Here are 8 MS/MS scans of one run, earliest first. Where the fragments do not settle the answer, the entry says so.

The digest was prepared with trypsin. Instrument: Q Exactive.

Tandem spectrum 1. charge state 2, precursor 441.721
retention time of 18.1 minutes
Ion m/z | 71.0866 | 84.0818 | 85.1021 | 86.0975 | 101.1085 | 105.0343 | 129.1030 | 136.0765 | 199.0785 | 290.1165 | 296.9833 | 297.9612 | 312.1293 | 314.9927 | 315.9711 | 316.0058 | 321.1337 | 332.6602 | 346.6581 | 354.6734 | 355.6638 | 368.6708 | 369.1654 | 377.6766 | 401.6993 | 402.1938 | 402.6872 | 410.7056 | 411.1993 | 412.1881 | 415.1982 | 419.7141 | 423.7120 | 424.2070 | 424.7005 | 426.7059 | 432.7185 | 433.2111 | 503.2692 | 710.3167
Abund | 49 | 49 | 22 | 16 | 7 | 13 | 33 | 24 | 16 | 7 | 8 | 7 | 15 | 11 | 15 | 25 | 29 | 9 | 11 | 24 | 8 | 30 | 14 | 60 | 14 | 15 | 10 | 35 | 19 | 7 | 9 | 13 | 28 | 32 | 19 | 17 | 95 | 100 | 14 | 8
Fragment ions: -
Peptide call: not identified

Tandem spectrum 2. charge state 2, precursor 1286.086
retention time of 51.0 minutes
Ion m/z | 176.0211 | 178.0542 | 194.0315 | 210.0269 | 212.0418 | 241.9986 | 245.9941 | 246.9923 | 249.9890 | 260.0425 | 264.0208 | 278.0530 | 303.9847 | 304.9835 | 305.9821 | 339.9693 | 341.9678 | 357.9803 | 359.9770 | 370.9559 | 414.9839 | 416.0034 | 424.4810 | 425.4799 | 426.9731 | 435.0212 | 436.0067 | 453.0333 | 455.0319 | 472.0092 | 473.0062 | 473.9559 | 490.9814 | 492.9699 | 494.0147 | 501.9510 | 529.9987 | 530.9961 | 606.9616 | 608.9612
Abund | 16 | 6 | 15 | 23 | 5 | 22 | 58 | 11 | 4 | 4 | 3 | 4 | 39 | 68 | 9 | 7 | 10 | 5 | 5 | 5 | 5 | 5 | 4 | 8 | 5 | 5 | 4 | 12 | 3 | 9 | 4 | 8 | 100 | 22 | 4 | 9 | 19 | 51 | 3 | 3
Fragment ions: -
Peptide call: unidentified

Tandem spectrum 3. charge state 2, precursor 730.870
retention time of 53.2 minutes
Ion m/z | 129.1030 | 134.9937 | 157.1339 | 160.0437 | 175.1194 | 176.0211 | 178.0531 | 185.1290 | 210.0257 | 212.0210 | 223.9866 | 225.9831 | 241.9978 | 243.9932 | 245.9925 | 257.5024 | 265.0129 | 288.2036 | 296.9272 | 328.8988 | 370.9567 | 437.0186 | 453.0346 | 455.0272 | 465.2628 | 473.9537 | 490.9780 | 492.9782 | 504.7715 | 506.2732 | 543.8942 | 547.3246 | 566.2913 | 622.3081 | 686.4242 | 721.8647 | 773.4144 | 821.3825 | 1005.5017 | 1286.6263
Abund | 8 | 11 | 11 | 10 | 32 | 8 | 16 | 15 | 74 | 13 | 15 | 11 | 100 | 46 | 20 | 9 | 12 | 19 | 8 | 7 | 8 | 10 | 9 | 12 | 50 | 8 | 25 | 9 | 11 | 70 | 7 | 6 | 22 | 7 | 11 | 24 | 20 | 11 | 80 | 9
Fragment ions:
y1	175.12
y8(2+)	465.26
y5	547.32
y10(2+)	566.29
prec-18(2+)	721.86
y7	773.41
b12	1286.63
Peptide call: LSESDRPELTSAR (high)

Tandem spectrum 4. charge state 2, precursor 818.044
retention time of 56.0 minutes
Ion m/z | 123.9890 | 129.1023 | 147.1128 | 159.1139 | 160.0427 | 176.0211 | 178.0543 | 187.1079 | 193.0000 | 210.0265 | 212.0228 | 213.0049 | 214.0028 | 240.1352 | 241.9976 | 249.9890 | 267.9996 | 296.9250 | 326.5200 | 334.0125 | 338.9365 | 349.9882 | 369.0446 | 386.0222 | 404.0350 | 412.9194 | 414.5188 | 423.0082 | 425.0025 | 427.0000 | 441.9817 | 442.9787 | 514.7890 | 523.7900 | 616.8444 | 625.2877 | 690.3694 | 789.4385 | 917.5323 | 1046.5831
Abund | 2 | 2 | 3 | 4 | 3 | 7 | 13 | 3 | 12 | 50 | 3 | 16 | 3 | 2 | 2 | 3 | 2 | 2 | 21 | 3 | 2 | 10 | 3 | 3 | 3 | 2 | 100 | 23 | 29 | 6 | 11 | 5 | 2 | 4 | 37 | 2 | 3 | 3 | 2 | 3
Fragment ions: -
Peptide call: unknown

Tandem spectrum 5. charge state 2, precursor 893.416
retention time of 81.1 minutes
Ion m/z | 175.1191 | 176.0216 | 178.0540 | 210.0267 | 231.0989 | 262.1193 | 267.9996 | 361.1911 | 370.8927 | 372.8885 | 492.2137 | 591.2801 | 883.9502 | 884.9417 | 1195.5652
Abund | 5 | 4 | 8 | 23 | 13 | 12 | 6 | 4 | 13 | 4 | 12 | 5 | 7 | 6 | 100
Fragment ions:
y1	175.12
b2	231.10
int FN	262.12
int FNV	361.19
b4	492.21
b5	591.28
y11	1195.57
Peptide call: TEFNVPATADTETYAR (high)

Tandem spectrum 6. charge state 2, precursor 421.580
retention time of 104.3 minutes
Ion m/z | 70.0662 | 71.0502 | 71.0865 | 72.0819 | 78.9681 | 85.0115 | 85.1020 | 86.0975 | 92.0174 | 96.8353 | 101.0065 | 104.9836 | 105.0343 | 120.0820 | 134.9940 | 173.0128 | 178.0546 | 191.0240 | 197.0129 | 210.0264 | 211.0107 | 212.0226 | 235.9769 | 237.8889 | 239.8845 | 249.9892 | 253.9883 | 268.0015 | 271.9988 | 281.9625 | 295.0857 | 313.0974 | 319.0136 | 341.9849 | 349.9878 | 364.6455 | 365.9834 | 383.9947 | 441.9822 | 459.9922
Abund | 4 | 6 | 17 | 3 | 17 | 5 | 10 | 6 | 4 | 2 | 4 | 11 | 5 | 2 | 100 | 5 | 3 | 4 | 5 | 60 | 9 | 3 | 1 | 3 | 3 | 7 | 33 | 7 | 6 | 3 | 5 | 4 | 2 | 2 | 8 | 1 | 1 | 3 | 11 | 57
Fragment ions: -
Peptide call: unknown

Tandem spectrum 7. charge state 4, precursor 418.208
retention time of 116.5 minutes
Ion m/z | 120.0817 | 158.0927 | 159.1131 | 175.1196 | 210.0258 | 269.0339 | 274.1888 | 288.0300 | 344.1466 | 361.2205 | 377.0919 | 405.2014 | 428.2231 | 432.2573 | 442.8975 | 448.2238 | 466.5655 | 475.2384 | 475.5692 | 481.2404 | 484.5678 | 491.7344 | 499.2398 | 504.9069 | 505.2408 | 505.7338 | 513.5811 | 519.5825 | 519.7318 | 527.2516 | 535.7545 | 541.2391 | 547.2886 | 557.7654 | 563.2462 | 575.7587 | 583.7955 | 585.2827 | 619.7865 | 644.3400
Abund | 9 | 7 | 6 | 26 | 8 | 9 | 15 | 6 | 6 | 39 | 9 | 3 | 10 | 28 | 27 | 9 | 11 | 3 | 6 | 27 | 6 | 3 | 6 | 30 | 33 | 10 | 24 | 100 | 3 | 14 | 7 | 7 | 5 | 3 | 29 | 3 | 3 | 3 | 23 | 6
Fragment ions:
imm(F)	120.08
y1-17	158.09
y1	175.12
y2	274.19
y3	361.22
y4	432.26
b10(2+)	619.79
Peptide call: MRPSM(ox)LDPFFASVR (very low) or M(ox)RPSMLDPFFASVR (very low)
These differ only in where the modification sits.

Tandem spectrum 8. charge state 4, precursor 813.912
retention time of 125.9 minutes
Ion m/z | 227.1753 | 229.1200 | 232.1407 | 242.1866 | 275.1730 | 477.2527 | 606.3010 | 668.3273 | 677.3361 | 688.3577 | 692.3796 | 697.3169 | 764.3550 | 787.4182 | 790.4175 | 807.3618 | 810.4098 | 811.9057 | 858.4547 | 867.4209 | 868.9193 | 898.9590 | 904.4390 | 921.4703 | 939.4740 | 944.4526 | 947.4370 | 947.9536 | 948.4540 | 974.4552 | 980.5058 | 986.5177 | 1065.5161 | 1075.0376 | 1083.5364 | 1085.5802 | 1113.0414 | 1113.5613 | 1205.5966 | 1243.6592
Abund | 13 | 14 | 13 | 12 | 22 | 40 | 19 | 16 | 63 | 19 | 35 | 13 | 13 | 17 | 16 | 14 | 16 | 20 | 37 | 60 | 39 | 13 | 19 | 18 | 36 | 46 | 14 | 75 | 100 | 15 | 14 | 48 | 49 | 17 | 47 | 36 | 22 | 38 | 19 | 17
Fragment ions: -
Peptide call: unknown